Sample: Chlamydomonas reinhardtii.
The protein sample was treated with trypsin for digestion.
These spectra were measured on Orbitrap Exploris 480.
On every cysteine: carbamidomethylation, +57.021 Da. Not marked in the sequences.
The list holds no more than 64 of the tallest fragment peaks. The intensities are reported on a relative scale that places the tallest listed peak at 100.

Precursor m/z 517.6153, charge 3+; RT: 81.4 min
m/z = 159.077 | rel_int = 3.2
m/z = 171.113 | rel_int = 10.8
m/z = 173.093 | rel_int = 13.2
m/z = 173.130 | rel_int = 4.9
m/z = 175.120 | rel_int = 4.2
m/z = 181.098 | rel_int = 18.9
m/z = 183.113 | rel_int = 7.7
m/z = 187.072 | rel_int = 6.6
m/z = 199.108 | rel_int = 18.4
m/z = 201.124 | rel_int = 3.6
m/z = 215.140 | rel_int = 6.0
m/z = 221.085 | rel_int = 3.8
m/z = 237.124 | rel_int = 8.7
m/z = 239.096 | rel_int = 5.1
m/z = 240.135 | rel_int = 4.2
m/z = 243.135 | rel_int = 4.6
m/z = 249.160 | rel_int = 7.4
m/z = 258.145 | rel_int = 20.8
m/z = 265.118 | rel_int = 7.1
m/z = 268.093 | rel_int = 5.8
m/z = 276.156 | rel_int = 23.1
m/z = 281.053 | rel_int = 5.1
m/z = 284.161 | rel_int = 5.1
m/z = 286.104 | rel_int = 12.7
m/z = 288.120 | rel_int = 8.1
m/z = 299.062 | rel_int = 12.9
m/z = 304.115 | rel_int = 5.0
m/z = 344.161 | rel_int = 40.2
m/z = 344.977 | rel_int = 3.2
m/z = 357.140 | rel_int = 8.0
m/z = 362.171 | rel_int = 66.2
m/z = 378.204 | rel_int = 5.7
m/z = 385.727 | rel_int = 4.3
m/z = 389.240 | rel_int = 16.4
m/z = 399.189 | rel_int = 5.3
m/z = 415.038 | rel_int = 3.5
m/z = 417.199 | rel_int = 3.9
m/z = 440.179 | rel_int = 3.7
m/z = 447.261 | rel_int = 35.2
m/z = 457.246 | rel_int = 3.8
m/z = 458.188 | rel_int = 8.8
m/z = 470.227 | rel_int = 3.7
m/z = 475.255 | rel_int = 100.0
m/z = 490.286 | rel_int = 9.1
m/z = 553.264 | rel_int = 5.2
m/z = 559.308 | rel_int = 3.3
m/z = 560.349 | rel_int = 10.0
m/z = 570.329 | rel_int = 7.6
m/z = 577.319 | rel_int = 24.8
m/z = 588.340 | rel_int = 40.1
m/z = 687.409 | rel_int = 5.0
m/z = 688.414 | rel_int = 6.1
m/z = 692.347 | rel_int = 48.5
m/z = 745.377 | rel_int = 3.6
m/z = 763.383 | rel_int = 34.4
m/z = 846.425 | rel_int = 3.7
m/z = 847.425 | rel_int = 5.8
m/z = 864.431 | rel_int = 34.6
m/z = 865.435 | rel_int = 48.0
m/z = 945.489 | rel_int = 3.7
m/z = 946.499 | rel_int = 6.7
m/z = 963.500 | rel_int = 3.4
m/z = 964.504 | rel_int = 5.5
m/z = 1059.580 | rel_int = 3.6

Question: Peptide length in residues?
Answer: A total of 14 residues.

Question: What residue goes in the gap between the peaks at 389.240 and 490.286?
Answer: Spacing 101.046 -> threonine (T), residue mass 101.048.

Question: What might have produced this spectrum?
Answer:
1) PTYLIVTADSTIEK (confidence 99%)

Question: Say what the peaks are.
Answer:
int(AD-CO): 159.077
a2: 171.113
int(TA): 173.093
int(VT-CO): 173.130
b2-H2O: 181.098
int(VT-H2O): 183.113
int(AD): 187.072
b2: 199.108
int(VT): 201.124
int(TI): 215.140
int(TY-CO): 237.124
int(IE): 243.135
y2-H2O: 258.145
int(TY): 265.118
y2: 276.156
int(DST-H2O): 286.104
int(TAD): 288.120
int(DST): 304.115
b3-H2O: 344.161
b3: 362.171
int(TYL): 378.204
y3: 389.240
int(DSTI): 417.199
a4: 447.261
b4-H2O: 457.246
b4: 475.255
y4: 490.286
y5-H2O: 559.308
a5: 560.349
b5-H2O: 570.329
y5: 577.319
b5: 588.340
b6: 687.409
y6: 692.347
y7-H2O: 745.377
y7: 763.383
y8-H2O: 846.425
y8: 864.431
y9-H2O: 945.489
y9: 963.500

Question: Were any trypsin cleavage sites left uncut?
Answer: Missed cleavages: none.

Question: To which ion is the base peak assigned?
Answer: At m/z 475.255: b4, corresponding to the first 4 residues (PTYL), charge 1+.

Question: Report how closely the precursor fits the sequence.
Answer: Theoretical m/z = 517.6153, thus error = +0.1 ppm.

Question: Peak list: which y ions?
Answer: y2, y3, y4, y5, y6, y7, y8 and y9.